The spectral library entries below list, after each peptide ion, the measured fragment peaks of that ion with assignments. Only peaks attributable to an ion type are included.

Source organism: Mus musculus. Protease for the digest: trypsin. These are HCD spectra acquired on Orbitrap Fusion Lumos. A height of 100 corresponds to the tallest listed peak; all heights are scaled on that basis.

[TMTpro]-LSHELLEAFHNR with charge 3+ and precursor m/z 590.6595
102.055, 8% <E immonium>; 110.071, 52% <H immonium>; 175.119, 11% <y1>; 305.215, 8% <intact tag>; 312.693, 10% <b3-H2O^2+>;
321.699, 48% <b3^2+>; 386.220, 100% <b4^2+>; 418.299, 13% <b1>; 426.221, 10% <y3>; 442.762, 29% <b5^2+>;
487.321, 9% <b2-H2O>; 505.331, 39% <b2>; 573.289, 14% <y4>; 642.391, 13% <b3>; 644.327, 29% <y5>;
773.370, 41% <y6>; 886.454, 37% <y7>; 999.538, 25% <y8>; 1128.582, 10% <y9>
Confidence: confident

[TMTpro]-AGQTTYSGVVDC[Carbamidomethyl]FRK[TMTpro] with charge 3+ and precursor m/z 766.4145
136.076, 39% <Y immonium>; 305.215, 77% <intact tag>; 348.257, 34% <a1>; 376.252, 83% <b1>; 433.274, 31% <b2>;
451.320, 50% <y1>; 457.764, 100% <y4^2+>; 561.333, 55% <b3>; 662.383, 39% <b4>; 760.406, 46% <p-H2O^3+>;
763.429, 48% <b5>; 914.525, 65% <y4>; 924.465, 26% <y13-NH3^2+>; 961.490, 40% <y14^2+>; 961.995, 53% <y14^2+ M+1>;
1012.519, 26% <y5-NH3>; 1029.548, 27% <y5>; 1128.613, 37% <y6>; 1284.706, 40% <y8>; 1371.736, 52% <y9>;
1383.709, 27% <b11>; 1534.802, 25% <y10>; 1535.809, 34% <y10 M+1>
Confidence: confident

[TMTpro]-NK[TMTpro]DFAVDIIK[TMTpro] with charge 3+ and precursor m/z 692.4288
305.215, 10% <intact tag>; 419.258, 7% <b1>; 451.320, 58% <y1>; 483.797, 47% <b3^2+>; 557.332, 22% <b4^2+>;
564.405, 38% <y2>; 592.851, 46% <b5^2+>; 642.385, 18% <b6^2+>; 677.489, 32% <y3>; 699.898, 100% <b7^2+>;
756.441, 29% <b8^2+>; 792.516, 30% <y4>; 812.984, 12% <b9^2+>; 891.585, 15% <y5>; 962.623, 9% <y6>;
966.588, 7% <b3>; 1109.691, 14% <y7>; 1398.789, 10% <b7>
Confidence: confident

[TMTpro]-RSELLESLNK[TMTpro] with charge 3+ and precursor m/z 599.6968
305.215, 29% <intact tag>; 339.199, 30% <b3^2+>; 451.320, 55% <y1>; 452.283, 25% <b5^2+>; 516.805, 70% <b6^2+>;
551.316, 20% <b7-H2O^2+>; 560.321, 68% <b7^2+>; 565.364, 100% <y2>; 594.024, 27% <p-NH3^3+>; 616.863, 27% <b8^2+>;
660.364, 22% <b3-NH3>; 673.885, 27% <b9^2+>; 678.448, 26% <y3>; 765.480, 44% <y4>; 773.450, 31% <b4-NH3>;
894.525, 22% <y5>; 1032.602, 36% <b6>; 1119.632, 25% <b7>
Confidence: confident